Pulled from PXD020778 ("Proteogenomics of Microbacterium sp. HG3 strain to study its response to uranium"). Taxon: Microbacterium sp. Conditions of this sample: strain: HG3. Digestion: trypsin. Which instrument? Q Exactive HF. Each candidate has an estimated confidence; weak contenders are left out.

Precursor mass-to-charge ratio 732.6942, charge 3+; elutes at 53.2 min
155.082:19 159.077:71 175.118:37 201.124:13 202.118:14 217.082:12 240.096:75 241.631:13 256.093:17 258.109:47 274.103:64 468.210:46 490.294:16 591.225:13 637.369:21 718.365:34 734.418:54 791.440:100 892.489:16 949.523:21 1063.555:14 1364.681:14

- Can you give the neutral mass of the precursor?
  Subtract 1.00728 from the m/z and multiply the result by 3: 2195.061 Da.

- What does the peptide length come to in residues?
  The peptide is 21 residues long.

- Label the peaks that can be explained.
  - y1, 175.12
- y4, 490.29
- y5, 637.37
- y6, 734.42
- y7, 791.44
- y8, 892.49
- y10, 1063.56
- y13, 1364.68
- b2, 159.08
- b3, 274.10
- b6, 591.23
- b3-H2O, 256.09
- internal GP, 155.08
- internal DT, 217.08

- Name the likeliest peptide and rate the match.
    TGDTTDLKTAENGTGPFTLTR | good

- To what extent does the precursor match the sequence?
  The theoretical value, m/z 732.6975, yields a relative error of -4.5 ppm.

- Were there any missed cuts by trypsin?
  1 skipped, after K8.